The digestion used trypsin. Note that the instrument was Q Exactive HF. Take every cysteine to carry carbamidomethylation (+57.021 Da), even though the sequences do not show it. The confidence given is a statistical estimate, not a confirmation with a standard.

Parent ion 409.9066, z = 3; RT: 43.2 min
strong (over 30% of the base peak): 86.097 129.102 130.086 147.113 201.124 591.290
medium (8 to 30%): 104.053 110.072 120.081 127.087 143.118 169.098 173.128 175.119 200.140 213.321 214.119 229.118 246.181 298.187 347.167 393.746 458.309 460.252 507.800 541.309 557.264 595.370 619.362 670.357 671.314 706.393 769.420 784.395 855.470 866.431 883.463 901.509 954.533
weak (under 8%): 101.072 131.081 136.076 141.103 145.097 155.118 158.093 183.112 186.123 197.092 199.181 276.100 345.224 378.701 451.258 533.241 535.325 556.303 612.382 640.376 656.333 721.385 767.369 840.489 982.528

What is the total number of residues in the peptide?
The peptide is 11 residues long.

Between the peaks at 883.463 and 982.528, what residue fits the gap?
Measured gap 99.065 versus residue mass 99.068: a match to valine (V).

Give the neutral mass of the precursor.
1226.698 Da, i.e. (m/z − 1.00728) × 3.

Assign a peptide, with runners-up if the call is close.
VNIDGRDIVVK, probability 99%

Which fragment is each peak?
86.097 = immonium L/I | 129.102 = y1-H2O | 130.086 = y1-NH3 | 147.113 = y1 | 173.128 = y3²⁺ | 186.123 = a2 | 197.092 = b2-NH3 | 214.119 = b2 | 246.181 = y2 | 393.746 = y7²⁺ | 451.258 = y8²⁺ | 507.800 = y9²⁺ | 541.309 = b10²⁺ | 556.303 = y10-NH3²⁺ | 855.470 = a8 | 866.431 = b8-NH3 | 883.463 = b8 | 901.509 = y8 | 954.533 = a9 | 982.528 = b9

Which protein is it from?
RRM domain-containing protein (DPMN_109978, A0A9D4KC28), residues 463 to 473.

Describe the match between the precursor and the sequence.
Against the calculated m/z of 409.9067, the error is -0.3 ppm.